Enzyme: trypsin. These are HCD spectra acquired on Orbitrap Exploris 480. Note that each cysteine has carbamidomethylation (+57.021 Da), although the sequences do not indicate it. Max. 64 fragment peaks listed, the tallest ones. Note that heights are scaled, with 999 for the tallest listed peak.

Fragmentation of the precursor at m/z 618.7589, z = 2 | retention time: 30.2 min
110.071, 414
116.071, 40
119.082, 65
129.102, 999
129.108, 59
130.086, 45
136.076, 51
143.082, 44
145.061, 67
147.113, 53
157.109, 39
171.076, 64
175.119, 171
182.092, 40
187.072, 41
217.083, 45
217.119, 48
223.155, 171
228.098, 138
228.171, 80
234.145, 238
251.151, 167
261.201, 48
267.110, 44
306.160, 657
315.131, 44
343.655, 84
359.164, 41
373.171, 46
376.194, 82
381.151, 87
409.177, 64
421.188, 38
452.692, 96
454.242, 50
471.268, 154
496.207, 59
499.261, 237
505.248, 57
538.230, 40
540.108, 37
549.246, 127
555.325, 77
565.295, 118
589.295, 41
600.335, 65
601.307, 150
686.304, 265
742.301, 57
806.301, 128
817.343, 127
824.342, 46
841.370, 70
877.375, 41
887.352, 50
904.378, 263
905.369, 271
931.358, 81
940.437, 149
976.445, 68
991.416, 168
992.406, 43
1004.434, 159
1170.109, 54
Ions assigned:
* 110.07 = imm H
* 145.06 = b2
* 157.11 = y1-H2O
* 175.12 = y1
* 228.10 = b3-H2O
* 306.16 = y2
* 315.13 = b4-H2O
* 343.66 = y5++
* 381.15 = internal-HQD
* 409.18 = y6++
* 421.19 = y3
* 452.69 = y7++
* 496.21 = y8++
* 549.25 = y4
* 686.30 = y5
* 817.34 = y6
* 887.35 = y7-NH3
* 904.38 = y7
* 931.36 = b9
* 991.42 = y8
Sequences that fit:
#1 GSTSSMHQDMR, very high, 99%
Calculated monoisotopic mass: 1235.5023 Da; Mass error: +0.8 ppm; Cleavages seen: 9 of 10; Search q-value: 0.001; Measured neutral mass: 1235.503 Da